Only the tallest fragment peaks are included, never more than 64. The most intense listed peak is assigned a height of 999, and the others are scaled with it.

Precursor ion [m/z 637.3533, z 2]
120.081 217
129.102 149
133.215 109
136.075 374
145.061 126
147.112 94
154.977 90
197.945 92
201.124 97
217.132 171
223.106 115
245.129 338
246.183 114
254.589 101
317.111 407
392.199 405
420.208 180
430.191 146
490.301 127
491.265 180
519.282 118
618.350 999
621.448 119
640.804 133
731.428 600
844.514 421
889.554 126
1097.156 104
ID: SGGDLLIVVASDK - 0.99
Intensity explained: 52%
Bonds covered: 8 of 12
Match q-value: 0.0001
From protein: Protein PRRC1-like isoform X1 (LOC113504899, A0A7E5WR34)
Precursor neutral mass: 1272.692 Da
Residues whose order the peaks leave open: S1-G2, G3-D4, A10-D12
Peak assignments:
ion	m/z
y1+	147.112
y4+	420.208
y5+	519.282
y6+	618.350
y7+	731.428
y8+	844.514
b2+	145.061
b4+	317.111
b5+	430.191
y1-H2O+	129.102

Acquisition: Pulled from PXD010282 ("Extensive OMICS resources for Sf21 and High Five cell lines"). Species listed for the study: Spodoptera frugiperda and Trichoplusia ni. Recorded for this sample: strain: High Five; material: cells; extract: tryptic peptides, high pH reversed-phase prefractionated; method: MaxQuant Andromeda peak list, HCD FTMS. Digested with trypsin. The peak lists were processed by MaxQuant, which moves fragments of known charge to their 1+ m/z.